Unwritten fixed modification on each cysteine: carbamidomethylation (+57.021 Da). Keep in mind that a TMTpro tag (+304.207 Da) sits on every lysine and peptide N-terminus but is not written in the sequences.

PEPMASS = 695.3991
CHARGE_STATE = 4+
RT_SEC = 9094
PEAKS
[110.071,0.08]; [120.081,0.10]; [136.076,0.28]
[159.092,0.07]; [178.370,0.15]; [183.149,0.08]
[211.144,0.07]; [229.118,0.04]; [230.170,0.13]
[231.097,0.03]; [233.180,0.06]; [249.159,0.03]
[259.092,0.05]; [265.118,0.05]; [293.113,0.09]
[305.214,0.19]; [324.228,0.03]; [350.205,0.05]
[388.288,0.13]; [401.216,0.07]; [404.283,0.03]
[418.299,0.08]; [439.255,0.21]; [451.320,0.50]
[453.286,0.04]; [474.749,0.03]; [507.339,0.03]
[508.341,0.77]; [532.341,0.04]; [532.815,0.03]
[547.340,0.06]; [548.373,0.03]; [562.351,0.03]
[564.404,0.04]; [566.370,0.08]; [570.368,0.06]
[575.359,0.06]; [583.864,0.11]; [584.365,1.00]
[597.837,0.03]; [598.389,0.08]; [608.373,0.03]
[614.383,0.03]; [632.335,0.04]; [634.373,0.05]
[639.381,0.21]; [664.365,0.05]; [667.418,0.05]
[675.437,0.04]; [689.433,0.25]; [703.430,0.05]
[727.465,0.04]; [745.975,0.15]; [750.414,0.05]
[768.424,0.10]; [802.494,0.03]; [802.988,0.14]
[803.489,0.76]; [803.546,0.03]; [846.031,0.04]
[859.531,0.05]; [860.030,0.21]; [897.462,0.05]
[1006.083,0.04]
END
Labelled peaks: y1 +K at 451.320, y2 +G at 508.341, y3 +M at 639.381, y4 +E at 768.424, y5 +E at 897.462, b1 +L at 418.299, b2 +E at 547.340, b3 +S at 634.373, b5^2+ +TK at 584.365, b7^2+ +PI at 689.433, b8^2+ +I at 745.975, b9^2+ +D at 803.489, b10^2+ +L at 860.030, b12^2+ +YE at 1006.083, y4-H2O at 750.414, b5-H2O^2+ at 575.359, internal-PI-CO at 183.149, internal-PI at 211.144, internal-ID at 229.118, internal-EE-CO at 231.097, internal-EE at 259.092, internal-YE-CO at 265.118, internal-YE at 293.113, internal-PII at 324.228, internal-PIID at 439.255, imm. Y at 136.076, whole tag at 305.214
ID: LESTKPIIDLYEEMGK
Estimated confidence: 99%
Lower-ranked matches: none found
Formula: C107[13C]21H211N21[15N]6O37S | Monoisotopic mass: 2777.5707 Da | Backbone bonds with an ion: 13 of 15 | Source protein: UMP-CMP kinase (Cmpk1, Q9DBP5) | Location: 156-171 | Termini: one end was not made by the enzyme | Order not fixed by the main ion series: T4-K5, P6-I7

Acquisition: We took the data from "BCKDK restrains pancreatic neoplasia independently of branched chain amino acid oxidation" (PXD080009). organism=Mus musculus. Recorded for this sample: material: pancreas tissue; extract: phosphopeptide enrichment (Fe-NTA). The protein sample was treated with trypsin for digestion. Instrument used: Orbitrap Fusion Lumos. Fragmentation used: HCD.